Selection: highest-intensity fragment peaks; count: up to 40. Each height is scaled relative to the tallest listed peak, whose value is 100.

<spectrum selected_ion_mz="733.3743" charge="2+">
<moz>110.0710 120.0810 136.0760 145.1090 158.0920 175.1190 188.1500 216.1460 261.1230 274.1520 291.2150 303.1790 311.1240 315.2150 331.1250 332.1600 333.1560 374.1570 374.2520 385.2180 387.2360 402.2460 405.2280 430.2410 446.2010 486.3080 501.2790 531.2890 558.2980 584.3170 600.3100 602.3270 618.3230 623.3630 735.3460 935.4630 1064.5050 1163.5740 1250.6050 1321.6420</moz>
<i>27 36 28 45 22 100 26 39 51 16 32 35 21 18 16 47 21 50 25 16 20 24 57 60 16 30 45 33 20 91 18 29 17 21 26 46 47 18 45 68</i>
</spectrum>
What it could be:
1) [iTRAQ4plex]-ASVESLSQDVMR: near certain, 99%
Theoretical neutral mass: 1464.7364 Da
Precursor error: -1.6 ppm
Bond coverage: 8 of 11
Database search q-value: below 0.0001
Order taken from the database: S7-D9, V10-M11
Fragment ions:
145.1090	tag ion
158.0920	y1-NH3
175.1190	y1
188.1500	a1
216.1460	b1
303.1790	b2
331.1250	int(SQD)
374.2520	a3
402.2460	b3
405.2280	y3
531.2890	b4
600.3100	b5-H2O
618.3230	b5
735.3460	y6
935.4630	y8
1064.5050	y9
1163.5740	y10
1250.6050	y11

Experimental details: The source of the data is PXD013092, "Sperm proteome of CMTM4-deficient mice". The biological source of the sample is Mus musculus. Sample details: material: sperm; itraq mix: Cmtm4 knockout and wild type. Proteins were proteolysed with trypsin. Recorded on Q Exactive.